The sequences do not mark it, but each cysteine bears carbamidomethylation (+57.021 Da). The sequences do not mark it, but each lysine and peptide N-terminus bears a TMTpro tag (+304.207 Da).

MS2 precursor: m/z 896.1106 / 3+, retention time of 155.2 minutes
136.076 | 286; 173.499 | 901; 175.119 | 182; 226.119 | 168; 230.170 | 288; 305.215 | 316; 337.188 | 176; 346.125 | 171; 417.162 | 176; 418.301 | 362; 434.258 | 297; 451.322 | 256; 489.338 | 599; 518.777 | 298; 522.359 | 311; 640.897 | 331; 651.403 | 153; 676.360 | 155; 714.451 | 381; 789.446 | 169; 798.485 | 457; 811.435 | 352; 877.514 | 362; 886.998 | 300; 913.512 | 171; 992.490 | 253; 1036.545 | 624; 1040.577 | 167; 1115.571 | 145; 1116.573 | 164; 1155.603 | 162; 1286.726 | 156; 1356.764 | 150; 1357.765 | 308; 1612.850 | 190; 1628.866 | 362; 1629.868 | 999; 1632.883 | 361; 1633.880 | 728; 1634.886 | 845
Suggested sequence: IAPQYYDM[Oxidation]SNFPQCEAK
Match probability: 0.99
Lower-ranked matches: n/a
Molecular formula: C107[13C]14H182N24[15N]4O36S2; Monoisotopic mass: 2685.3064 Da; Precursor mass error: +1.3 ppm; Intensity explained: 35%; Bond coverage: 11 of 16; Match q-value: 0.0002; Stretches of unproven order: P3-Q4, M8-F11, P12-Q13
Annotated peaks:
136.076 | 286 (immonium Y); 173.499 | 901 (?); 175.119 | 182 (?); 226.119 | 168 (?); 230.170 | 288 (?); 305.215 | 316 (tag ion); 337.188 | 176 (?); 346.125 | 171 (?); 417.162 | 176 (?); 418.301 | 362 (b1); 434.258 | 297 (?); 451.322 | 256 (y1); 489.338 | 599 (b2); 518.777 | 298 (y6²⁺); 522.359 | 311 (y2); 640.897 | 331 (?); 651.403 | 153 (y3); 676.360 | 155 (?); 714.451 | 381 (b4); 789.446 | 169 (?); 798.485 | 457 (?); 811.435 | 352 (y4); 877.514 | 362 (b5); 886.998 | 300 (?); 913.512 | 171 (?); 992.490 | 253 (?); 1036.545 | 624 (y6); 1040.577 | 167 (b6); 1115.571 | 145 (?); 1116.573 | 164 (?); 1155.603 | 162 (b7); 1286.726 | 156 (?); 1356.764 | 150 (?); 1357.765 | 308 (?); 1612.850 | 190 (?); 1628.866 | 362 (?); 1629.868 | 999 (?); 1632.883 | 361 (?); 1633.880 | 728 (?); 1634.886 | 845 (?)

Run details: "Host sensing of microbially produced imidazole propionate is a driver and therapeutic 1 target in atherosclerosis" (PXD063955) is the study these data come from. The origin of the sample is Mus musculus. The proteins had been digested by trypsin. Instrument: Orbitrap Fusion, HCD.